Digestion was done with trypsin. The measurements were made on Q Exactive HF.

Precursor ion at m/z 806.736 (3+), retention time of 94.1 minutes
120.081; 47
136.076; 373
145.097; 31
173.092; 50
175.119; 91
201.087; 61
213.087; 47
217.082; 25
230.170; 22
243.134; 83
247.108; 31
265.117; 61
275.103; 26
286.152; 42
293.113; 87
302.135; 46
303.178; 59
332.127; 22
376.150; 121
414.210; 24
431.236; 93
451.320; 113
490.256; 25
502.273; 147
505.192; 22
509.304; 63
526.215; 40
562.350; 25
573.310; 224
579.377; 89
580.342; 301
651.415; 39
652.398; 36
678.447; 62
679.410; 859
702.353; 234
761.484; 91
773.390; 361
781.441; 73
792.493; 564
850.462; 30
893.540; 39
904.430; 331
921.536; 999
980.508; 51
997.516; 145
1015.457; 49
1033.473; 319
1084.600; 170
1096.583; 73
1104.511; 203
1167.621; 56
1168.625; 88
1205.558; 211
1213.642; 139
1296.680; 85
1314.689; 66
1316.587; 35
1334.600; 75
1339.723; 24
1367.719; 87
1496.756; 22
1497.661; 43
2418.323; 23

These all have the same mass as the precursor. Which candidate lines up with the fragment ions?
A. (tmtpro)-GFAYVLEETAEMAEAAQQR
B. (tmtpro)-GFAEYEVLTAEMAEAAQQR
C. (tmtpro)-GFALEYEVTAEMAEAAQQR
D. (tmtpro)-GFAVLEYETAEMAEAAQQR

The answer is (tmtpro)-GFAVLEYETAEMAEAAQQR, option D.

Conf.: confident
Peak assignments:
120.081,immonium F
136.076,immonium Y
145.097,internal-TA-28
173.092,internal-TA
175.119,y1
201.087,internal-AE
243.134,internal-LE
265.117,internal-EY-28
275.103,internal-EY-18
286.152,y2-17
293.113,internal-EY
302.135,internal-ETA
303.178,y2
332.127,internal-AEM
414.210,y3-17
431.236,y3
502.273,y4
509.304,b2
573.310,y5
580.342,b3
651.415,a4
679.410,b4
702.353,y6
773.390,y7
792.493,b5
893.540,a6
904.430,y8
921.536,b6
1015.457,y9-18
1033.473,y9
1084.600,b7
1104.511,y10
1205.558,y11
1213.642,b8
1296.680,b9-18
1314.689,b9
1316.587,y12-18
1334.600,y12
1367.719,b10-18
1496.756,b11-18
1497.661,y13
Likely interfering peptide: (tmtpro)-AYLESEVAISEELVQK(tmtpro) (3+), giving y1 451.320, y2 579.377, b3 652.398, y3 678.447, b4 781.441, b6 997.516, b7 1096.583, b8 1167.621